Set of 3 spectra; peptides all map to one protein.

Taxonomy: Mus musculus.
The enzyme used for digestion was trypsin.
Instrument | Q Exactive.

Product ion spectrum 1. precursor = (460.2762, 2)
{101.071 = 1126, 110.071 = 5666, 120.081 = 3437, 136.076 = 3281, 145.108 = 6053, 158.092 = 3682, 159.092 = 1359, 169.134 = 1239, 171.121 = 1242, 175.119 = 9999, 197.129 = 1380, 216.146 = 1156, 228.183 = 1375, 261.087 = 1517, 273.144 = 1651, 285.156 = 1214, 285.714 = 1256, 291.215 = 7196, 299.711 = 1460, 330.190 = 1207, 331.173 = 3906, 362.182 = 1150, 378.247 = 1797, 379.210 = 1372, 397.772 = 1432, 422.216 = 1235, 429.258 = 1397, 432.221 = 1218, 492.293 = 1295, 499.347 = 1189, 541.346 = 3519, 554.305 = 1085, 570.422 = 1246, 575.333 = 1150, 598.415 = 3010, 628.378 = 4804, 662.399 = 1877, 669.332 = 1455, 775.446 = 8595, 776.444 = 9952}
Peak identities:
y1 +R: 175.119
y5: 541.346
y6 +S: 628.378
b2 +[iTRAQ4plex]-FS: 379.210
b4 +PV: 575.333
y1-NH3: 158.092
immonium F: 120.081
intact tag: 145.108
Call: [iTRAQ4plex]-FSPVLGR
Confidence: 98%
Runners-up: none

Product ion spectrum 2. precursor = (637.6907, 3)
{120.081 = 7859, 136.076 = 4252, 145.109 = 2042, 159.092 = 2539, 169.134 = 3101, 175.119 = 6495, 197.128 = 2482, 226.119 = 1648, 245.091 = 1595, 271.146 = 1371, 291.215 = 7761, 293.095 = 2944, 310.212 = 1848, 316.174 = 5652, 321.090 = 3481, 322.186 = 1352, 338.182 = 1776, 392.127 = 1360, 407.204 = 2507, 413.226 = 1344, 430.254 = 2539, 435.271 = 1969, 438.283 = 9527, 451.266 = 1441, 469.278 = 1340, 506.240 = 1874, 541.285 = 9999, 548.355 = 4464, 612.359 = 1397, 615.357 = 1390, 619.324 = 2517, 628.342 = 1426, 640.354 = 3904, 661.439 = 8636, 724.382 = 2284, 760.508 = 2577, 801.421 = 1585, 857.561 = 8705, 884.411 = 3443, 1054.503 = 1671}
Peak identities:
y1 +R: 175.119
y2 +F: 322.186
y3 +L: 435.271
y4 +L: 548.355
y5 +I: 661.439
y6 +V: 760.508
y7 +P: 857.561
b2 +[iTRAQ4plex]-GN: 316.174
b3 +P: 413.226
b4 +Q: 541.285
b5 +V: 640.354
b9: 1054.503
a5: 612.359
internal PV-CO: 169.134
internal PV: 197.128
internal PQ: 226.119
internal PVI: 310.212
immonium F: 120.081
intact tag: 145.109
Call: [iTRAQ4plex]-GNPQVQDGNPVILLFR
Confidence: 99%
Runners-up: none

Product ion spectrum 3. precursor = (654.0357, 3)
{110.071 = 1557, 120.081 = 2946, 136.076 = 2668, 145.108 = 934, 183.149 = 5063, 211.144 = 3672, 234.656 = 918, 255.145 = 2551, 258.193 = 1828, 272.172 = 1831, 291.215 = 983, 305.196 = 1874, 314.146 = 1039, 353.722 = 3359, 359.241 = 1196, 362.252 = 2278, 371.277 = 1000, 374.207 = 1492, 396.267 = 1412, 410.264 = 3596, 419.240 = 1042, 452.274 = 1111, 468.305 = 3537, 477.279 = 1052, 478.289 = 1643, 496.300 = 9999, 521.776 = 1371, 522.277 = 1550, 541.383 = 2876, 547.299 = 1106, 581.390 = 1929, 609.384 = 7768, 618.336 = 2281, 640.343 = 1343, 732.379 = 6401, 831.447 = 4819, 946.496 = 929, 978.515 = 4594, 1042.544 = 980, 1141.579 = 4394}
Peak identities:
y2 +PR: 272.172
y3 +F: 419.240
y4 +Q: 547.299
y5 +A: 618.336
y6 +N: 732.379
y7 +V: 831.447
y8 +F: 978.515
y9 +Y: 1141.579
b1 +[iTRAQ4plex]-I: 258.193
b2 +T: 359.241
b3 +H: 496.300
b4 +I: 609.384
b4++: 305.196
b5++ +P: 353.722
b6++ +L: 410.264
y2-NH3: 255.145
b3-H2O: 478.289
a3: 468.305
a4: 581.390
internal IP-CO: 183.149
internal IP: 211.144
internal NAQ: 314.146
internal PLY: 374.207
immonium H: 110.071
immonium F: 120.081
immonium Y: 136.076
intact tag: 145.108
Call: [iTRAQ4plex]-ITHIPLYFVNAQFPR
Confidence: 99%
Runners-up: none

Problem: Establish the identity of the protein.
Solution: Aladin (Aaas, P58742).

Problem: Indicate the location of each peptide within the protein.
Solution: GNPQVQDGNPVILLFR (417-432), ITHIPLYFVNAQFPR (479-493), FSPVLGR (494-500).

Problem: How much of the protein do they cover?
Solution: 7%, that is 38 of 546 residues.